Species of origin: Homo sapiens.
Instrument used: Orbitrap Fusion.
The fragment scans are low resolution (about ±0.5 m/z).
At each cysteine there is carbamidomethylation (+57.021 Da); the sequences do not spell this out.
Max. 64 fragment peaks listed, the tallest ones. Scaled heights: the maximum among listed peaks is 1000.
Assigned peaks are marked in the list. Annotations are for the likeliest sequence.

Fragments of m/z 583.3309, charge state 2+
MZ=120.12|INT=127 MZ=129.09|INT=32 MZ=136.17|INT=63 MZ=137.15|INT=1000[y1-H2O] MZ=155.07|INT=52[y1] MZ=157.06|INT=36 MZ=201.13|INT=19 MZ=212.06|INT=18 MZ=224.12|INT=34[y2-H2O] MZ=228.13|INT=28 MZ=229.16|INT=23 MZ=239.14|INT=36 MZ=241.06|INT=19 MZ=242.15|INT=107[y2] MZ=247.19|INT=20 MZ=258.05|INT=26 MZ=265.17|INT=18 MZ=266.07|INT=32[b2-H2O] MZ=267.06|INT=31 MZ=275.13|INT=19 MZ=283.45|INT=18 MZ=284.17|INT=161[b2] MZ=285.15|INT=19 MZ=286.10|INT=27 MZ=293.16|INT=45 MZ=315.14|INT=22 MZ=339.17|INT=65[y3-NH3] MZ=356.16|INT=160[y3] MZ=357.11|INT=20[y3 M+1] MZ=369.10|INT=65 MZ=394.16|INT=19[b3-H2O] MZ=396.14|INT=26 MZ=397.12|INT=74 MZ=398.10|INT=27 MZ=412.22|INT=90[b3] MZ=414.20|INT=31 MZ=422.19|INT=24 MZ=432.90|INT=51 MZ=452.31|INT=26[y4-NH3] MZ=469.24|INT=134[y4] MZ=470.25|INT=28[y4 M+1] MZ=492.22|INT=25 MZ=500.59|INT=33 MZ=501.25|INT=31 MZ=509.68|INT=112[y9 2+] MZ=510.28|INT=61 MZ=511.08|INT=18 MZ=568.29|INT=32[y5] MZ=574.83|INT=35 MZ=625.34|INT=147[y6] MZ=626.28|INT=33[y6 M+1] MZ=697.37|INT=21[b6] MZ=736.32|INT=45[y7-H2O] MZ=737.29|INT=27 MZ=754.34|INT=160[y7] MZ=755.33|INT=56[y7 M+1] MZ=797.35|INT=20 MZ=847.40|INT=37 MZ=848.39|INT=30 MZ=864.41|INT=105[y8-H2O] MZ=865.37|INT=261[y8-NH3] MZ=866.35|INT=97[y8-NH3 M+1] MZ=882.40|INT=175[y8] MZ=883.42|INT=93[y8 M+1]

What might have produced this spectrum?
FK(+8)QEGVLNSK(+8)
Reliability: almost certain
Competing matches: n/a